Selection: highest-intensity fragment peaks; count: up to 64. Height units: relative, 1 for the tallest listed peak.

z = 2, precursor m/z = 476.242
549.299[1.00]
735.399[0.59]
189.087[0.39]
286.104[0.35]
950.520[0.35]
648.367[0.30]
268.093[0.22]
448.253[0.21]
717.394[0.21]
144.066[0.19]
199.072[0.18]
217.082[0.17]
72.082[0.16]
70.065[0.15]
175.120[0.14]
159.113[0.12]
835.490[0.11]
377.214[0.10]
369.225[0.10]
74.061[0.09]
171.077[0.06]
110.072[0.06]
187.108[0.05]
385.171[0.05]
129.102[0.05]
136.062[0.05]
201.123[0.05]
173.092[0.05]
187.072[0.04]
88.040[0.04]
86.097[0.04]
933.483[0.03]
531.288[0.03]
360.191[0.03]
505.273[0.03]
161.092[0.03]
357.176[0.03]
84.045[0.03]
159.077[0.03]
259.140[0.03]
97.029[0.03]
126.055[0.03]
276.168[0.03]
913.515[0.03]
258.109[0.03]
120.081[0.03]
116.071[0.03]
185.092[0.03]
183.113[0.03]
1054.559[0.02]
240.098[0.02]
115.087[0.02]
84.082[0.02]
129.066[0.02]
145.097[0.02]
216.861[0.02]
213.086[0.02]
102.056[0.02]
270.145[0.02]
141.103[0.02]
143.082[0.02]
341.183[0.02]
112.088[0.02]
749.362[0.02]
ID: DTSVTATTR (confidence 0.99)
Chemical formula: C37H66N12O17
Cleavages seen: 7 of 8
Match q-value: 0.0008
Source protein: Histone-lysine N-methyltransferase 2A (KMT2A, Q03164)
Organism: Homo sapiens
Neutral mass: 950.469 Da
Order not fixed by the main ion series: D1-T2
Assigned peaks: 72.082 immonium V | 74.061 immonium T | 88.040 a1+ | 112.088 immonium R-NH3 | 145.097 int. TA-CO | 159.113 int. SV-CO | 173.092 int. TA | 175.120 y1+ | 183.113 int. VT-H2O | 187.108 int. SV | 189.087 a2+ | 199.072 b2-H2O+ | 201.123 int. VT | 217.082 b2+ | 259.140 y2-NH3+ | 276.168 y2+ | 286.104 b3-H2O+ | 360.191 y3-NH3+ | 377.214 y3+ | 385.171 b4-H2O+ | 448.253 y4+ | 531.288 y5-H2O+ | 549.299 y5+ | 648.367 y6+ | 717.394 y7-H2O+ | 735.399 y7+

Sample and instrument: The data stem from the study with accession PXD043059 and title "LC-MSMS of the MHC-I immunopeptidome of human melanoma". Species sampled: Homo sapiens. The sample: extract: MHC class I immunoprecipitated peptides. Keep in mind that nobody digested this sample with a protease before measuring it. Instrument | orbitrap.